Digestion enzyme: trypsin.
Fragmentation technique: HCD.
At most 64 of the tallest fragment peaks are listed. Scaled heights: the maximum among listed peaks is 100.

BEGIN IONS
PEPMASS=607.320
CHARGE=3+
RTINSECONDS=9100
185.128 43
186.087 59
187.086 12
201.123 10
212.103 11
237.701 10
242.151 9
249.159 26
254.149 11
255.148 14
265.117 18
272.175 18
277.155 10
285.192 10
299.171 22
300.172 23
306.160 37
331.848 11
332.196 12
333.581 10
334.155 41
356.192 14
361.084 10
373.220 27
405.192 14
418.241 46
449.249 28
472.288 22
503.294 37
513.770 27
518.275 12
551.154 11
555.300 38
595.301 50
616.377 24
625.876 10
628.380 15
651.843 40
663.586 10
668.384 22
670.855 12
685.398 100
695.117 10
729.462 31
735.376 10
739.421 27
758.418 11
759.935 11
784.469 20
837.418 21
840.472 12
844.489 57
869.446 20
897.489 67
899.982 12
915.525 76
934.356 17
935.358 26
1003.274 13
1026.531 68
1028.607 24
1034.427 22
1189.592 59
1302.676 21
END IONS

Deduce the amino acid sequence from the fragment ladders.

The precursor at m/z 607.320, charge 3+, has a neutral mass of 1818.938 Da.

y series | from C-terminus | start H2O + H+ (19.018):
y 418.241: +399.223 = residues not identified by this step
y 555.300: +137.059 = H
y 668.384: +113.084 = L/I
y 739.421: +71.037 = A
y 840.472: +101.051 = T
y 897.489: +57.017 = G
y 1026.531: +129.042 = E
y 1189.592: +163.061 = Y
y 1302.676: +113.084 = L/I
The last y ion falls 517.27 short of MH+, which corresponds to residues not identified by this step

b series | from N-terminus | start H+ (1.007):
b2 185.128: +184.121 = a gap that may be A + L/I (this step gives no order)
b3 332.196: +147.068 = F
b4 518.275: +186.079 = W

The steps fix (184.121 Da)FWLYEGTALH(399.223 Da), where a mass stands for residues that they leave open. L stands for leucine or isoleucine, which have the same mass.

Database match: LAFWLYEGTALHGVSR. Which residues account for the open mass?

- LA: calculated 184.121, observed 184.121
- GVSR: calculated 399.223, observed 399.223
Calculated mass 1818.942 Da; observed 1818.938 Da.

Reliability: firm
Peak annotations: 185.128 = b2, 332.196 = b3, 405.192 = internal AFW, 418.241 = y4, 449.249 = y9²⁺, 513.770 = y10²⁺, 518.275 = b4, 555.300 = y5, 595.301 = y11²⁺, 651.843 = y12²⁺, 668.384 = y6, 739.421 = y7, 840.472 = y8, 897.489 = y9, 1026.531 = y10, 1189.592 = y11, 1302.676 = y12